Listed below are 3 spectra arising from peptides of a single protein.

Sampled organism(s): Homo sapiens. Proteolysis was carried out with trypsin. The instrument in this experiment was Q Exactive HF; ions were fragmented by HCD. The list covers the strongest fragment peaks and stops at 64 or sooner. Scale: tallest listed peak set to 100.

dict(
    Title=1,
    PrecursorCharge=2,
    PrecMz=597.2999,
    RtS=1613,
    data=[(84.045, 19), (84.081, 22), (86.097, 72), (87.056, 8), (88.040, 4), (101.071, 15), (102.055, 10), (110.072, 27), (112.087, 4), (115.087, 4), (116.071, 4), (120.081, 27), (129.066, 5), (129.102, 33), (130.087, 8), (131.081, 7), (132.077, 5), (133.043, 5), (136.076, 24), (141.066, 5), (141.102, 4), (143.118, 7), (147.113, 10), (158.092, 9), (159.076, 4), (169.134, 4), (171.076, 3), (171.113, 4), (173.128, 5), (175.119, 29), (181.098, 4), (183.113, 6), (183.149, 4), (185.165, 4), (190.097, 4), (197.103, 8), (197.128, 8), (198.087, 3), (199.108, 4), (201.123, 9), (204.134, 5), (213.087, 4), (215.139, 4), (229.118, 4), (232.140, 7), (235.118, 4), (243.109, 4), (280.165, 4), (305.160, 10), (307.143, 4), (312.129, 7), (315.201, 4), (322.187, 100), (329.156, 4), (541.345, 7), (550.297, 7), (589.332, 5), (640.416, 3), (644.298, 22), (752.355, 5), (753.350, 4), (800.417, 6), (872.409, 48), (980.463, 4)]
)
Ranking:
  GRDLSDLDFR | 99%
Peak labels: 86.097 (imm(L/I)), 88.040 (imm(D)), 112.087 (imm(R-NH3)), 120.081 (imm(F)), 158.092 (y1-NH3), 173.128 (internal LS-CO), 175.119 (y1), 183.113 (internal LS-H2O), 197.103 (b2-NH3), 201.123 (internal LS), 229.118 (internal DL), 305.160 (y2-NH3), 312.129 (b3-NH3), 322.187 (y2), 329.156 (b3), 550.297 (y4), 644.298 (b6), 752.355 (y6), 872.409 (b8), 980.463 (y8)

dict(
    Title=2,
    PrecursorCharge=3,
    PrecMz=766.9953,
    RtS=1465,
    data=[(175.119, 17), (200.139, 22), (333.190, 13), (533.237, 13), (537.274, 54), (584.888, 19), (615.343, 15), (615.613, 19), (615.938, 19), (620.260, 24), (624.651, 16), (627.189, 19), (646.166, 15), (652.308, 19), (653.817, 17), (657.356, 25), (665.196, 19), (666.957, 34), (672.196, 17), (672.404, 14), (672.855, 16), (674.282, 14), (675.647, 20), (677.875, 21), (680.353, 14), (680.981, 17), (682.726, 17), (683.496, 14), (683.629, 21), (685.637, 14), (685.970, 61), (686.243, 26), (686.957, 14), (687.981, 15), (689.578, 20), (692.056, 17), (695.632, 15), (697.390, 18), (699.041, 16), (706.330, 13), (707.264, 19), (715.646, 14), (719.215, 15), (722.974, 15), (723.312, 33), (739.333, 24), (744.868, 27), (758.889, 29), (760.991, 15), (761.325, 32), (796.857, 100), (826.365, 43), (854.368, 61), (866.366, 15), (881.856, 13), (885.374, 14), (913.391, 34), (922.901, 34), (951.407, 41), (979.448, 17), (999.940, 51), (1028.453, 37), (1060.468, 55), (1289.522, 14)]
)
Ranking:
  GGEGPGHDFRGGDFSSSDFQSR | 99%
Peak labels: 175.119 (y1), 537.274 (y4), 620.260 (b13²⁺), 652.308 (y5), 685.970 (y19³⁺), 707.264 (b8), 723.312 (y13²⁺), 739.333 (y6), 760.991 (prec-H2O³⁺), 761.325 (prec-NH3³⁺), 796.857 (y14²⁺), 826.365 (y7), 854.368 (y15²⁺), 881.856 (b18²⁺), 913.391 (y8), 922.901 (y16²⁺), 951.407 (y17²⁺), 999.940 (y18²⁺), 1028.453 (y19²⁺), 1060.468 (y9), 1289.522 (y12)

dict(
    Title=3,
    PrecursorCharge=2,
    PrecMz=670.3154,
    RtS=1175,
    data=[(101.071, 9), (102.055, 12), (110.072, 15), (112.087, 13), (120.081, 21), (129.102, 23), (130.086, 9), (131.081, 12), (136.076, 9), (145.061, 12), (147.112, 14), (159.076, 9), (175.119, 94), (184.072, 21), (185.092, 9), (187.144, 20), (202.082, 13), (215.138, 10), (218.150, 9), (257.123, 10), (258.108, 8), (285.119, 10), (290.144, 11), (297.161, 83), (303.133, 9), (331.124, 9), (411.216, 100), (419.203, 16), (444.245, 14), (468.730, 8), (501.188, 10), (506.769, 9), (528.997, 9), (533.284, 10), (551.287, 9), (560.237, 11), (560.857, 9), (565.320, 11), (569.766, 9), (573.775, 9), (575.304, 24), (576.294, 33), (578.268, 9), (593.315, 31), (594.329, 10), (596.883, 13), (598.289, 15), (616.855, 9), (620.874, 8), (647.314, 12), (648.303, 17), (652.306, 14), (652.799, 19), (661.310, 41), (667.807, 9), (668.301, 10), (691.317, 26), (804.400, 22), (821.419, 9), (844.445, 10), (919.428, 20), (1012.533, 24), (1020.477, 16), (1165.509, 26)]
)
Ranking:
  GSGTTDLDFRDR | 99%
Peak labels: 112.087 (imm(R-NH3)), 120.081 (imm(F)), 131.081 (internal GT-CO), 145.061 (b2), 159.076 (internal GT), 175.119 (y1), 184.072 (b3-H2O), 202.082 (b3), 285.119 (b4-H2O), 290.144 (y2), 303.133 (b4), 411.216 (y6²⁺), 419.203 (internal DFR), 468.730 (y7²⁺), 501.188 (b6-H2O), 575.304 (y4-H2O), 576.294 (y4-NH3), 593.315 (y4), 598.289 (y10²⁺), 661.310 (prec-H2O²⁺), 691.317 (y5-NH3), 804.400 (y6-NH3), 821.419 (y6), 919.428 (y7-NH3), 1020.477 (y8-NH3), 1165.509 (b11)

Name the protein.
RNA-binding protein 6 (RBM6, P78332).

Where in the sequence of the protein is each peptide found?
GGEGPGHDFRGGDFSSSDFQSR (87-108), GRDLSDLDFR (197-206), GSGTTDLDFRDR (239-250).

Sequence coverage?
Residues covered: 44; residues in the protein: 1123; coverage: 4%.